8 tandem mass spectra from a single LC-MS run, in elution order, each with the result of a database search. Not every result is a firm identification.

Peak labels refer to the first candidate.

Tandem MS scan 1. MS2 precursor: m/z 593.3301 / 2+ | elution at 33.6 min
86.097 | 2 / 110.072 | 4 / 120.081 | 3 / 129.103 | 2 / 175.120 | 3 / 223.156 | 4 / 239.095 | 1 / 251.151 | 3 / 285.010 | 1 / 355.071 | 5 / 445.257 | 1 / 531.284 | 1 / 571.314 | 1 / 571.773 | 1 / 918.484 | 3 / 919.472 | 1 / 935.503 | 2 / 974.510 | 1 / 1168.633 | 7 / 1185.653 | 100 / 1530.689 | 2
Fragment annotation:
precursor+: 1185.653
a2+: 223.156
Imm-H: 110.072
y8-NH3+: 918.484
b2+: 251.151
Imm-F: 120.081
y1+: 175.120
Imm-L/I: 86.097
y8+: 935.503
Suggested sequence: HIFETRVAGR
Reliability: tentative
Lower-ranked matches: none in contention
Precursor neutral mass: 1184.646 Da

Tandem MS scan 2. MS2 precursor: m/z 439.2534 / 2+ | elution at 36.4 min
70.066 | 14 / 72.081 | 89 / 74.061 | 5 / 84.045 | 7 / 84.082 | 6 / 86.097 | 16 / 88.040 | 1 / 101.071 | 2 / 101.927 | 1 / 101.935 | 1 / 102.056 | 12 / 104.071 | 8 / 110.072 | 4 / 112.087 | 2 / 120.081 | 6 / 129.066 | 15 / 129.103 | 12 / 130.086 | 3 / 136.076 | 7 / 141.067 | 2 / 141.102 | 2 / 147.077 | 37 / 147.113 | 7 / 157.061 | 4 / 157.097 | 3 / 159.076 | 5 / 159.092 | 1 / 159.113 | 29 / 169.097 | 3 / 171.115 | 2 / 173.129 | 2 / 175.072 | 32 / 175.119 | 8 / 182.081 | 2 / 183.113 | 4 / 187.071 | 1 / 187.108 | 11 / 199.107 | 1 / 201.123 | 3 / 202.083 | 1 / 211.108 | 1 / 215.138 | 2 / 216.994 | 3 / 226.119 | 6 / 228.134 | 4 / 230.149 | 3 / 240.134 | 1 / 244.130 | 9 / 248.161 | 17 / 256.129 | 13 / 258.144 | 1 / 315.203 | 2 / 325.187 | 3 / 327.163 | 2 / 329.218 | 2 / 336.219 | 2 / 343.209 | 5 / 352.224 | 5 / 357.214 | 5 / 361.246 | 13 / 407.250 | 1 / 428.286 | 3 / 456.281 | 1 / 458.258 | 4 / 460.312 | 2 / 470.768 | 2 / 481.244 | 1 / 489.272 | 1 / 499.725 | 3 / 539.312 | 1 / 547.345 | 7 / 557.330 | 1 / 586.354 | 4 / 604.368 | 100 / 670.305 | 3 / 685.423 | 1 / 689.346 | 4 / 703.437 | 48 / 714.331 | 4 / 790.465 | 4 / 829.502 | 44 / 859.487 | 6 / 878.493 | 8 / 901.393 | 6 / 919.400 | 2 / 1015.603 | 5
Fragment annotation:
y6+: 604.368
Imm-V: 72.081
y7+: 703.437
a2+: 147.077
b2+: 175.072
int. SV-CO: 159.113
y2+: 248.161
Imm-L/I: 86.097
b3-H2O+: 256.129
y3+: 361.246
y1-H2O+: 129.103
int. SV: 187.108
int. SVG: 244.130
y5+: 547.345
y1+: 147.113
int. SVG-H2O: 226.119
Imm-K-NH3: 84.082
y7++: 352.224
Imm-T: 74.061
int. GSVI: 357.214
b2-H2O+: 157.061
y6-H2O+: 586.354
y8+: 790.465
int. VG: 157.097
y1-NH3+: 130.086
y2-H2O+: 230.149
int. SV-H2O: 169.097
int. IT: 215.138
y4+: 460.312
y7-H2O+: 685.423
Suggested sequence: SSVGSVITK
Reliability: confident
Lower-ranked matches: none in contention
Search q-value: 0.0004
Protein match: Tumor protein D52 (TPD52, P55327)
Species: Homo sapiens
Precursor neutral mass: 876.492 Da

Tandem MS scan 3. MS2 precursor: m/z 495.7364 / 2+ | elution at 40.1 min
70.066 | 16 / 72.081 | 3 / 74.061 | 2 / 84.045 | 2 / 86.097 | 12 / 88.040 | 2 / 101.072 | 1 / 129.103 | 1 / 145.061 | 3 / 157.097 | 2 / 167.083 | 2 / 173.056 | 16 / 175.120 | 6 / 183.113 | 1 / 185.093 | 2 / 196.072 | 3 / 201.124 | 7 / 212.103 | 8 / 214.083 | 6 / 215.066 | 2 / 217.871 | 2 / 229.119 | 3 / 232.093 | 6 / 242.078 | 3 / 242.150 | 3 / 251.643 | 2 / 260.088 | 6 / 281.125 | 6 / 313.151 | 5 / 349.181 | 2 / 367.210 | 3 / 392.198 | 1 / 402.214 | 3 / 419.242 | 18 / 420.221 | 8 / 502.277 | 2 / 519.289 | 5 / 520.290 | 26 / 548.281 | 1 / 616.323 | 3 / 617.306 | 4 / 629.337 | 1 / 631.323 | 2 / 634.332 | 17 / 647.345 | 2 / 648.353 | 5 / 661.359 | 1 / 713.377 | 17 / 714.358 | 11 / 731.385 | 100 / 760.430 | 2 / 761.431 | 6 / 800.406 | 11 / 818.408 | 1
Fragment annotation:
y6+: 731.385
y4+: 520.290
y3+: 419.242
y6-H2O+: 713.377
y5+: 634.332
b2+: 173.056
Imm-P: 70.066
y6-NH3+: 714.358
y7-H2O+: 800.406
int. PN: 212.103
b3+: 260.088
y1+: 175.120
a3+: 232.093
int. PNT: 313.151
y5-NH3+: 617.306
a2+: 145.061
b3-H2O+: 242.078
y3-NH3+: 402.214
y5-H2O+: 616.323
a1+: 88.040
int. SP-H2O: 167.083
y4-H2O+: 502.277
int. SP-CO: 157.097
Imm-T: 74.061
int. SP: 185.093
y4-H2O++: 251.643
Suggested sequence: DGSPNTPFR
Reliability: confident
Lower-ranked matches: none in contention
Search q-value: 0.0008
Protein match: Transcription factor SOX-13 (SOX13, Q9UN79)
Species: Homo sapiens
Precursor neutral mass: 989.458 Da

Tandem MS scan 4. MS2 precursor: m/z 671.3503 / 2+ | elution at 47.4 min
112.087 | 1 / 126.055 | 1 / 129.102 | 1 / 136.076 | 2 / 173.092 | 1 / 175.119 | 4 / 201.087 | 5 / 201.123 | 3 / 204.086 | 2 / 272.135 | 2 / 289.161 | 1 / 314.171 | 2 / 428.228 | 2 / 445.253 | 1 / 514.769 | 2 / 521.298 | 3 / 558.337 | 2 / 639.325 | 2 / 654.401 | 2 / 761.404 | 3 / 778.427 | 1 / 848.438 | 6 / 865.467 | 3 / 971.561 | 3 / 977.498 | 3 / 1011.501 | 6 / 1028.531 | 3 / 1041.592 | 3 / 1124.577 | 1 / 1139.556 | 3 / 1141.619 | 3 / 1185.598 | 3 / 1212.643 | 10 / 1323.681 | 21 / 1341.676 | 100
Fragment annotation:
y10+: 1212.643
y7-NH3+: 848.438
y8-NH3+: 1011.501
b2+: 201.087
y1+: 175.119
y6-NH3+: 761.404
y9+: 1141.619
y8+: 1028.531
y7+: 865.467
Imm-Y: 136.076
b3+: 314.171
y2-NH3+: 272.135
y8++: 514.769
a2+: 173.092
Imm-R-NH3: 112.087
y6+: 778.427
y9-NH3+: 1124.577
y2+: 289.161
Suggested sequence: EAIYSGYIRNR
Reliability: confident
Lower-ranked matches: none in contention
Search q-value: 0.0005
Protein match: Structural maintenance of chromosomes flexible hinge domain-containing protein 1 (SMCHD1, A6NHR9)
Species: Homo sapiens
Precursor neutral mass: 1340.686 Da

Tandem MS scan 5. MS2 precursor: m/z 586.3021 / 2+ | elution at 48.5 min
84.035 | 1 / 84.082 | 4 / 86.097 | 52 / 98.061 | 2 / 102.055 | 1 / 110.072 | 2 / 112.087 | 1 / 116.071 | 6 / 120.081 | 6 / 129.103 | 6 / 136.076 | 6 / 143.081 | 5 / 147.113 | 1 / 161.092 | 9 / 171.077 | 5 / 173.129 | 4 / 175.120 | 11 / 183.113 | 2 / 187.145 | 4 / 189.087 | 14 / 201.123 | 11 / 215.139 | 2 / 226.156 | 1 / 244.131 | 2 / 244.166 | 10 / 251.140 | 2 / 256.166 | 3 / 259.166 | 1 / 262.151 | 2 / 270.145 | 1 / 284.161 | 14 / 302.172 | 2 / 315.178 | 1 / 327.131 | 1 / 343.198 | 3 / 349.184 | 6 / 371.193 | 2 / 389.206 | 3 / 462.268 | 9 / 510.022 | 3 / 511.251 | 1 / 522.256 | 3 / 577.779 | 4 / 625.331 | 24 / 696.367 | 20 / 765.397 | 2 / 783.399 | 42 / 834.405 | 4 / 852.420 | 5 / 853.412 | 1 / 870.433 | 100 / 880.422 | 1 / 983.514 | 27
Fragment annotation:
y8+: 870.433
Imm-L/I: 86.097
y7+: 783.399
y9+: 983.514
y5+: 625.331
y6+: 696.367
b2+: 189.087
b3-H2O+: 284.161
y1+: 175.120
int. IS: 201.123
a2+: 161.092
y4+: 462.268
y3+: 349.184
Imm-Y: 136.076
y8-H2O+: 852.420
b2-H2O+: 171.077
int. IS-CO: 173.129
int. TI-CO: 187.145
b4+: 389.206
y7-H2O+: 765.397
b4-H2O+: 371.193
b3+: 302.172
int. TI: 215.139
y2+: 262.151
int. IS-H2O: 183.113
Imm-R-NH3: 112.087
y8-NH3+: 853.412
Suggested sequence: STISSAYLSSR
Reliability: confident
Lower-ranked matches: none in contention
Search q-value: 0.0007
Protein match: Transcriptional activator GLI3 (GLI3, P10071)
Species: Homo sapiens
Precursor neutral mass: 1170.590 Da

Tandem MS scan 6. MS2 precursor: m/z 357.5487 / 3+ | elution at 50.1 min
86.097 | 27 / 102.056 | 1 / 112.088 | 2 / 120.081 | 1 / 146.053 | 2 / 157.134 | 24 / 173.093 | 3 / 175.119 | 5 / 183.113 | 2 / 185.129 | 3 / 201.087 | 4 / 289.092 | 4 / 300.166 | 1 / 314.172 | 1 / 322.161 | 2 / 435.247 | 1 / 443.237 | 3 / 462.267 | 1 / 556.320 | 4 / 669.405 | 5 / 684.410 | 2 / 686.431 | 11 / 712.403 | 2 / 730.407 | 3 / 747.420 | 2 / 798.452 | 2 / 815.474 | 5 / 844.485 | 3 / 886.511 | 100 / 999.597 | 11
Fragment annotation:
y7+: 886.511
Imm-L/I: 86.097
a2+: 157.134
y5+: 686.431
y8+: 999.597
y1+: 175.119
y6+: 815.474
y5-NH3+: 669.405
int. AE: 201.087
y4-NH3+: 556.320
b2+: 185.129
int. AE-CO: 173.093
y3-NH3+: 443.237
Imm-R-NH3: 112.088
y6-NH3+: 798.452
Imm-E: 102.056
int. IAE: 314.172
y7-NH3++: 435.247
Suggested sequence: AIAELIRER
Reliability: confident
Lower-ranked matches: none in contention
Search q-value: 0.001
Protein match: Coiled-coil domain-containing protein 12 (CCDC12, Q8WUD4)
Species: Homo sapiens
Precursor neutral mass: 1069.624 Da

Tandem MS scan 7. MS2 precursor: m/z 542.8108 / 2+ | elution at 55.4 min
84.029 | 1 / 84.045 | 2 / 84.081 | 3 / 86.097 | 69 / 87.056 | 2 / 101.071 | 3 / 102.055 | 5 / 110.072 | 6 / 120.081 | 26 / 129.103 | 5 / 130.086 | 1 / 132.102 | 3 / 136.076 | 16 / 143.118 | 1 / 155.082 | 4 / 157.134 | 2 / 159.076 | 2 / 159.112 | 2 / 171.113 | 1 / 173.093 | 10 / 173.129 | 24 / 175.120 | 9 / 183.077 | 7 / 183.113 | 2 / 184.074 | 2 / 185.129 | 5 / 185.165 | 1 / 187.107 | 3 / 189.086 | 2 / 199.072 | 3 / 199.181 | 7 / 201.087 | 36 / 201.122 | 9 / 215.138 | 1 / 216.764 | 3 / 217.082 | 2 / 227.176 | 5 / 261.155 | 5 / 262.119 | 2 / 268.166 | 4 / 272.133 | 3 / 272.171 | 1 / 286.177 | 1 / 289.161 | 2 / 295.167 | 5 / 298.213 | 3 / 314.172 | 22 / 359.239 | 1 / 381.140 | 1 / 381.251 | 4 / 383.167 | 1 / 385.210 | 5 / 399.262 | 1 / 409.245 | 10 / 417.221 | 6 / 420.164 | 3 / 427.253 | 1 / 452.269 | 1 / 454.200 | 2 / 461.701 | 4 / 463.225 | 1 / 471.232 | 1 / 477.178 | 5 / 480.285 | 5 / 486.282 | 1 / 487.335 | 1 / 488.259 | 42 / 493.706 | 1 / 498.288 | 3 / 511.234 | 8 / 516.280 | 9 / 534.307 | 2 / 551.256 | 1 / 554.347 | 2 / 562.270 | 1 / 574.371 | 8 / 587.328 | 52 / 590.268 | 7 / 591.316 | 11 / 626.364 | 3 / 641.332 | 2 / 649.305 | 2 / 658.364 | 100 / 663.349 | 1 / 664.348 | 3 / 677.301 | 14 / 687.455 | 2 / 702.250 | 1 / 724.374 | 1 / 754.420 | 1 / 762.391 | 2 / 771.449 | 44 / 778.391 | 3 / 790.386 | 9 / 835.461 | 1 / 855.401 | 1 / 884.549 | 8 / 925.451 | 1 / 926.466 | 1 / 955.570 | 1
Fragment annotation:
y6+: 658.364
Imm-L/I: 86.097
y5+: 587.328
y7+: 771.449
y4+: 488.259
b2+: 201.087
b3+: 314.172
b4-H2O+: 409.245
a2+: 173.093
y1+: 175.120
b2-H2O+: 183.077
int. LL-CO: 199.181
y3+: 417.221
int. LL: 227.176
b5-H2O+: 480.285
int. AL: 185.129
a1+: 102.055
int. ALL: 298.213
y2-NH3+: 272.133
b5+: 498.288
Imm-Q: 101.071
int. AL-CO: 157.134
y2+: 289.161
Imm-E-H2O: 84.045
y6-NH3+: 641.332
Imm-N: 87.056
a4+: 399.262
y4-NH3+: 471.232
int. AV-CO: 143.118
int. AV: 171.113
y7-NH3+: 754.420
y9+: 955.570
b4+: 427.253
a3+: 286.177
Suggested sequence: EALLAVAQNR
Reliability: confident
Lower-ranked matches: none in contention
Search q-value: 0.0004
Protein match: WD repeat-containing protein 46 (WDR46, O15213)
Species: Homo sapiens
Precursor neutral mass: 1083.607 Da

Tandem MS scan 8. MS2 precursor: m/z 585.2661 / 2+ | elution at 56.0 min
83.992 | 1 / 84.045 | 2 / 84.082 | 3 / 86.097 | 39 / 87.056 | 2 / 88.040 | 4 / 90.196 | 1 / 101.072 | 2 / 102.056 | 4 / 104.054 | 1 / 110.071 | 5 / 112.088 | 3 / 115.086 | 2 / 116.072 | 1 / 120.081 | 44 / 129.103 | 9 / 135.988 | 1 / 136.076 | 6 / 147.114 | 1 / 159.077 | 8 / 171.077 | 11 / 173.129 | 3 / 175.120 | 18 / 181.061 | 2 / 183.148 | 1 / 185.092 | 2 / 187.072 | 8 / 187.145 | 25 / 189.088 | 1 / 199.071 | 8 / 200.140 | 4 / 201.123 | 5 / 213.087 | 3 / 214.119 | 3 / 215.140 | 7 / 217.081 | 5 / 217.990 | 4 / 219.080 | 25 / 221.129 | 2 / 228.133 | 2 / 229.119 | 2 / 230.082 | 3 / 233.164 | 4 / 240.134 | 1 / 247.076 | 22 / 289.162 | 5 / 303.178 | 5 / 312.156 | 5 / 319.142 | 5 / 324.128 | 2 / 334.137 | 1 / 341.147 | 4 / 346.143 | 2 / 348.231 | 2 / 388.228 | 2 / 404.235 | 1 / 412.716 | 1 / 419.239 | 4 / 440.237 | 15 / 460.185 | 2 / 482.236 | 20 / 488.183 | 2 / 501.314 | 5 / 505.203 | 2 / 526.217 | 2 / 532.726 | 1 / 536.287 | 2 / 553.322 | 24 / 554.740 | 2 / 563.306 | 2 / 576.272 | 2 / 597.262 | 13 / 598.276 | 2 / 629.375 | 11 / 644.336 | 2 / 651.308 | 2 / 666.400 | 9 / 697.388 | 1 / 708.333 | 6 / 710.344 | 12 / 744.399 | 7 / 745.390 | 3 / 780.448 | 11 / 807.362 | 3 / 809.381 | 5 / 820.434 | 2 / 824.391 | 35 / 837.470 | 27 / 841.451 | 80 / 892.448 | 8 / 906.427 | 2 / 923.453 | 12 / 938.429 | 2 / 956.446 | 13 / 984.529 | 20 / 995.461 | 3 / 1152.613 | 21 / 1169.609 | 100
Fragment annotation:
Imm-L/I: 86.097
y7+: 824.391
a2+: 219.080
b2+: 247.076
y4+: 482.236
y1+: 175.120
y5+: 597.262
y8+: 923.453
y6+: 710.344
Imm-Y: 136.076
a1+: 88.040
Imm-R-NH3: 112.088
y7-NH3+: 807.362
y8-NH3+: 906.427
b4+: 460.185
Imm-N: 87.056
b3+: 346.143
Imm-M: 104.054
Suggested sequence: DMVNLDGSYR
Reliability: confident
Lower-ranked matches: none in contention
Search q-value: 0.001
Protein match: Low-density lipoprotein receptor-related protein 2 (LRP2, P98164)
Species: Homo sapiens
Precursor neutral mass: 1168.518 Da

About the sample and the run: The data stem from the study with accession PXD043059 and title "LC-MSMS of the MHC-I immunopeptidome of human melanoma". Biological source: Homo sapiens. Sample conditions: extract: MHC class I immunoprecipitated peptides. Enzyme: none (no digestion step). Instrument = orbitrap.